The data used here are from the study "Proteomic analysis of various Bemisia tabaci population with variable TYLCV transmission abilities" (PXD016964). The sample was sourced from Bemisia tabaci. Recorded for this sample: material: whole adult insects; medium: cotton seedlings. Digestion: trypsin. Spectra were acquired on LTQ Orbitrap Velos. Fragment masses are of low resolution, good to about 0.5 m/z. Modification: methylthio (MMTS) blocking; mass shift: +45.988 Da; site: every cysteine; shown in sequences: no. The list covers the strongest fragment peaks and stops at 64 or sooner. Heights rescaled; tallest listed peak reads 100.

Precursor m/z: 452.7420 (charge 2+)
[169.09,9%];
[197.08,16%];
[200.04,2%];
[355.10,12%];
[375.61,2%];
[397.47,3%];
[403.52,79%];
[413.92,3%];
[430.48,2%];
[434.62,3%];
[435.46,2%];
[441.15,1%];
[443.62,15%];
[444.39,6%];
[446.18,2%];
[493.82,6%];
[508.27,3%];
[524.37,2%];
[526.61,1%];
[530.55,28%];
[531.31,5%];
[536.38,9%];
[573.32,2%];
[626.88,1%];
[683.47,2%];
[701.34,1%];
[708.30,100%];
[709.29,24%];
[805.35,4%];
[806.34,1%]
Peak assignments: [(169.09, "a2"), (197.08, "b2"), (355.10, "y6++"), (403.52, "y7++"), (443.62, "precursor-H2O++"), (508.27, "b5"), (708.30, "y6"), (709.29, "y6 M+1"), (805.35, "y7"), (806.34, "y7 M+1")]
Putative peptide: VPPVDYSK (prob. 90%)
Precursor error: -0.8 ppm | Share of listed intensity explained: 76% | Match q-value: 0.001 | From protein: Dihydrolipoyllysine-residue succinyltransferase component of 2-oxoglutarate dehydrogenase complex, mitochondrial (BEMITA_LOCUS12529, A0A9P0AL54) | Position in protein: 232-239 | Precursor neutral mass: 903.469 Da